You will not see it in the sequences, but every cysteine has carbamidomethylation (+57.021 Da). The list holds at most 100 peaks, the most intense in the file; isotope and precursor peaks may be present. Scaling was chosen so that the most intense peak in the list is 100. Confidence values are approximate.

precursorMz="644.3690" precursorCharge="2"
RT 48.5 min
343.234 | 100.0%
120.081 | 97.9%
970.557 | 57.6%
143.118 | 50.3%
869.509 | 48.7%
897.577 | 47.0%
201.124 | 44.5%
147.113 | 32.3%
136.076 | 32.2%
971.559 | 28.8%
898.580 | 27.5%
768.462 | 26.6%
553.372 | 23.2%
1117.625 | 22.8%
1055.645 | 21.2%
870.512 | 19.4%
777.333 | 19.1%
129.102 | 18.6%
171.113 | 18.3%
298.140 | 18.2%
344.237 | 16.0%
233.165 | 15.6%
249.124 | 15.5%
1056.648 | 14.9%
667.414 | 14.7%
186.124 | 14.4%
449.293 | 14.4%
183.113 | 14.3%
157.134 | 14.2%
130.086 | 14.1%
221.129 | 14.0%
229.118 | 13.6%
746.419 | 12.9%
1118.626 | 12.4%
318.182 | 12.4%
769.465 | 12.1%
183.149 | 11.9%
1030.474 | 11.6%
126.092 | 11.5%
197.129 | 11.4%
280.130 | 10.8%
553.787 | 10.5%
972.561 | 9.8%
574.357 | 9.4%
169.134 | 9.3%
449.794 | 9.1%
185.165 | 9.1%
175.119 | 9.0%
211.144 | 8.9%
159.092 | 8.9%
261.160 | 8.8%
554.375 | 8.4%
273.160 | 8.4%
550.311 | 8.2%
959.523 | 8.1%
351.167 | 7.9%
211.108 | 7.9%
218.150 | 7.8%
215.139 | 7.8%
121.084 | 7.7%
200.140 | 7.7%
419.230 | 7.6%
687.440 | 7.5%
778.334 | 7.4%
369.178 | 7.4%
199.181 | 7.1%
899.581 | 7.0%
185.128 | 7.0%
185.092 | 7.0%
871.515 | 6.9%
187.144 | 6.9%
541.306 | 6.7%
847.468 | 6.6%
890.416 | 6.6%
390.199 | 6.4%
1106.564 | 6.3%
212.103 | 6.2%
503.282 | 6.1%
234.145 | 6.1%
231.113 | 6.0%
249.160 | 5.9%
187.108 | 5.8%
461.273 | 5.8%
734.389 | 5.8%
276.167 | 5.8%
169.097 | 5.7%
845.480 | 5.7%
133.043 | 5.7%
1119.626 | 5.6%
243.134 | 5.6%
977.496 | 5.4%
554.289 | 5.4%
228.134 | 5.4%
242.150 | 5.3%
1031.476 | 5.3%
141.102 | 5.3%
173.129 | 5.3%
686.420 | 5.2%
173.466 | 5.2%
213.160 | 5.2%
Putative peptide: GLFTTTNPIPVK (confidence 99%)
Elemental formula: C60H98N14O17
Bond coverage: 8 of 11
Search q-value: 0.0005
Order not fixed by the main ion series: G1-L2, P8-I9, P10-V11
Peaks accounted for:
| m/z | ion |
|---|---|
| 147.113 | y1 +K |
| 343.234 | y3 +PV |
| 553.372 | y5 +PI |
| 667.414 | y6 +N |
| 768.462 | y7 +T |
| 869.509 | y8 +T |
| 970.557 | y9 +T |
| 1117.625 | y10 +F |
| 171.113 | b2 +GL |
| 318.182 | b3 +F |
| 419.230 | b4 +T |
| 129.102 | y1-H2O |
| 130.086 | y1-NH3 |
| 550.311 | y10-H2O 2+ |
| 143.118 | a2 |
| 169.134 | int. PV-CO |
| 183.149 | int. PI-CO |
| 197.129 | int. PV |
| 211.144 | int. PI |
| 212.103 | int. NP |
| 221.129 | int. FT-CO |
| 231.113 | int. FT-H2O |
| 233.165 | int. LF-CO |
| 249.124 | int. FT |
| 261.160 | int. LF |
| 120.081 | imm(F) |
| 121.084 | imm(F) iso1 |
| 344.237 | y3 iso1 |
| 554.375 | y5 iso1 |
| 769.465 | y7 iso1 |
| 870.512 | y8 iso1 |
| 871.515 | y8 iso2 |
| 971.559 | y9 iso1 |
| 972.561 | y9 iso2 |
| 1118.626 | y10 iso1 |
| 1119.626 | y10 iso2 |

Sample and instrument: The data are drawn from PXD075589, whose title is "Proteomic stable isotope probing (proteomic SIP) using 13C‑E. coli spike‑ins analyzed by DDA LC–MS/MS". The sample: organism: mouse gut microbiome with Escherichia coli spike-in; material: feces peptides spiked with E. coli peptides; treatment: 13C-labeled E. coli peptide spike-in; dose: 2 atom% 13C. The protease here was trypsin. Mass spectrometer: Orbitrap Fusion. Fragmentation method: HCD.